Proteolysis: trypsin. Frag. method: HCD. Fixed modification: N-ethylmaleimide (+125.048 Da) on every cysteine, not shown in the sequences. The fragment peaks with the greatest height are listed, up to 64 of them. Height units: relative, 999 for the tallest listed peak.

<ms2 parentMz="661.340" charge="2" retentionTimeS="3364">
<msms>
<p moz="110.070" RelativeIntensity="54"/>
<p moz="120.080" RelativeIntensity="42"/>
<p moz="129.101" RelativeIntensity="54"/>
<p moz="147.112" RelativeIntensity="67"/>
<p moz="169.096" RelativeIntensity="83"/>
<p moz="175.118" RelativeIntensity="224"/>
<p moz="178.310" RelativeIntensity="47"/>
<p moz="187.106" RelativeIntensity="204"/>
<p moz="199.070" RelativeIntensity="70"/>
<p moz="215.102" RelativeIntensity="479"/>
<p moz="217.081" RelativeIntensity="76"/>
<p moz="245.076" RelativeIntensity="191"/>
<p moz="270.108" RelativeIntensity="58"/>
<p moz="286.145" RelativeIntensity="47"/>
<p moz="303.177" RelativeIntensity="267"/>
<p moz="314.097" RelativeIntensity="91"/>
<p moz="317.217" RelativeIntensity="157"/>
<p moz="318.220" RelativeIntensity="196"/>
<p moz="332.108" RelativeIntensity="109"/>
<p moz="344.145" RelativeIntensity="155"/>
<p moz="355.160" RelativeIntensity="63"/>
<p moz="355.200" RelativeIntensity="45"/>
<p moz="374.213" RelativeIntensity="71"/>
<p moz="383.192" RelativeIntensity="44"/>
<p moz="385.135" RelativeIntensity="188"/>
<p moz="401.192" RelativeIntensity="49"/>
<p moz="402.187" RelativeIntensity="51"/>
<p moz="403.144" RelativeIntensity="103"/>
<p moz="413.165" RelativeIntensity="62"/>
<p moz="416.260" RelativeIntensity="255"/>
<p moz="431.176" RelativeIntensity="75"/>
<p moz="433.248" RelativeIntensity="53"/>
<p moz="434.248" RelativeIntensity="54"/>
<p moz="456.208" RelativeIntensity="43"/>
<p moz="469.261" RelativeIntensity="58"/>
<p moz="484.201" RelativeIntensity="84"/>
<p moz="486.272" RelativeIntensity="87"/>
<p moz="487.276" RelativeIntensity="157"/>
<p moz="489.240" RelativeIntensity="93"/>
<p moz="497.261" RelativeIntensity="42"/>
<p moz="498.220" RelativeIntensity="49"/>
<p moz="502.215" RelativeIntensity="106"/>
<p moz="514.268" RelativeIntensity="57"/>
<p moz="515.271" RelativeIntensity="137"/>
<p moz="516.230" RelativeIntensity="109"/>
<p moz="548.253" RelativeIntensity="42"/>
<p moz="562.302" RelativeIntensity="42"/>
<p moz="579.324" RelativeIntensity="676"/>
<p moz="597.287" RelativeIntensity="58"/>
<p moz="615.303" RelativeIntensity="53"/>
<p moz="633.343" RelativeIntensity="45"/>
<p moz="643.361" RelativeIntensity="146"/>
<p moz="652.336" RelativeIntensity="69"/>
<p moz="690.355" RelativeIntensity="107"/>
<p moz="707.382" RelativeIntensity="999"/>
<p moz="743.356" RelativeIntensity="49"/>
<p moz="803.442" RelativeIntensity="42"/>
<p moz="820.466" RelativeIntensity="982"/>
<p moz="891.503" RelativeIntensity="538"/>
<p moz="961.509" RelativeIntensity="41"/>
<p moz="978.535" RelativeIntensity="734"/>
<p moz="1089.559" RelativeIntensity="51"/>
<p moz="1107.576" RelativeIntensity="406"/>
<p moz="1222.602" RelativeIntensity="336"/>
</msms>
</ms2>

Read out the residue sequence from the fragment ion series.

The neutral mass calculated from the precursor m/z 661.340 and charge 2+ is 1320.665 Da.

y ladder, read from the C-terminal end, beginning with water plus a proton (19.018):
y1 175.118: +156.100 = R
y2 303.177: +128.059 = Q
y3 416.260: +113.083 = L/I
y4 579.324: +163.064 = Y
y5 707.382: +128.058 = Q
y6 820.466: +113.084 = L/I
y7 891.503: +71.037 = A
y8 978.535: +87.032 = S
y9 1107.576: +129.041 = E
y10 1222.602: +115.026 = D
The gap from the last y ion to the whole peptide (MH+) is 99.07, which corresponds to V

b ions, from the N-terminus, starting at a proton (1.007):
b2 215.102: +214.095 = a gap that fits D + V (order open)
b3 344.145: +129.043 = E
b4 431.176: +87.031 = S
b5 502.215: +71.039 = A
b6 615.303: +113.088 = L/I
b7 743.356: +128.053 = Q

The sequence assigned to this spectrum is VDESALQYLQR, and its computed mass is 1320.667 Da. The mass differences alone cannot distinguish L from I.

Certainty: 99%
Peaks accounted for:
175.118 → y1
187.106 → a2
199.070 → internal-ES-H2O
215.102 → b2
217.081 → internal-ES
245.076 → internal-DE
303.177 → y2
314.097 → internal-DES-H2O
332.108 → internal-DES
344.145 → b3
403.144 → internal-DESA
413.165 → b4-H2O
416.260 → y3
431.176 → b4
484.201 → b5-H2O
502.215 → b5
562.302 → y4-NH3
579.324 → y4
597.287 → b6-H2O
615.303 → b6
652.336 → prec-H2O++
690.355 → y5-NH3
707.382 → y5
743.356 → b7
803.442 → y6-NH3
820.466 → y6
891.503 → y7
961.509 → y8-NH3
978.535 → y8
1089.559 → y9-H2O
1107.576 → y9
1222.602 → y10